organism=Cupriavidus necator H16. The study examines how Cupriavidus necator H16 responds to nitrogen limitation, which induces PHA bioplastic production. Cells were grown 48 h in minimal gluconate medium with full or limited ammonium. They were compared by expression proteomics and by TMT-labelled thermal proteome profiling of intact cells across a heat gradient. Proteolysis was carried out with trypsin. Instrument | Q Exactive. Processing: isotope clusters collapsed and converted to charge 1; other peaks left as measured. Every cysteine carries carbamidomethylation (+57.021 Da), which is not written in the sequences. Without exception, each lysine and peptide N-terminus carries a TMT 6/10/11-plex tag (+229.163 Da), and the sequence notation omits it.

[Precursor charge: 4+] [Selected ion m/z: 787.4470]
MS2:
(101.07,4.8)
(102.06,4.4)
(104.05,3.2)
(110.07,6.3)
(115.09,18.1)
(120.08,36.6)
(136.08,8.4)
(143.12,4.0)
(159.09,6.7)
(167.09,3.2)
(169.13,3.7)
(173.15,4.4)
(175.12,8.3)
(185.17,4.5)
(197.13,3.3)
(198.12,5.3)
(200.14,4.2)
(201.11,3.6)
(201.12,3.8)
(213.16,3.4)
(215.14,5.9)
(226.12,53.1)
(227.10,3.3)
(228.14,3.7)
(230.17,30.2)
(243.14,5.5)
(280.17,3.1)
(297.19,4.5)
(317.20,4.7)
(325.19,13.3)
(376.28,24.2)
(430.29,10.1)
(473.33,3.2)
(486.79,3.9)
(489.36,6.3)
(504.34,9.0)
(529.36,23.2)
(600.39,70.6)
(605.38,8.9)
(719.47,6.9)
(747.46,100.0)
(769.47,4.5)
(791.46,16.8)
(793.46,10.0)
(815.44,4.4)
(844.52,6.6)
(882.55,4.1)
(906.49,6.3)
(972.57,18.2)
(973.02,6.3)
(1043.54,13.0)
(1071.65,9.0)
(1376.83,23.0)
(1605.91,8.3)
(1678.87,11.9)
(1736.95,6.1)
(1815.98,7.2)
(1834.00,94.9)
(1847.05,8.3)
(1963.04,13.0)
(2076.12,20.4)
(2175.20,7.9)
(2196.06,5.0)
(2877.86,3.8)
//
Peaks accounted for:
376.28  y1
504.34  y2
605.38  y3
791.46  y4
906.49  y5
1376.83  y7
1605.91  y9
1736.95  y10
1834.00  y11
1963.04  y12
2076.12  y13
2175.20  y14
317.20  b1
430.29  b2
529.36  b3
600.39  b4
747.46  b5
844.52  b6
972.57  b7
1071.65  b8
1815.98  y11-H2O
973.02  y12-H2O^2
719.47  a5
185.17  int(LV-CO)
198.12  int(PQ-CO)
200.14  int(QV-CO)
213.16  int(LV)
215.14  int(LE-CO)
226.12  int(PQ)
227.10  int(EP)
228.14  int(QV)
243.14  int(LE)
325.19  int(PQV)
815.44  int(PMNDK)
101.07  imm(Q)
102.06  imm(E)
104.05  imm(M)
120.08  imm(F)
159.09  imm(W)
230.17  tag ion
Candidate peptides:
1. SLVAFPQVLEPMNDKLDWTQK - 0.99
Formula: C136[13C]12H235N30[15N]3O39S
Mass error: +4.3 ppm
Explained intensity: 82%
Species: Cupriavidus necator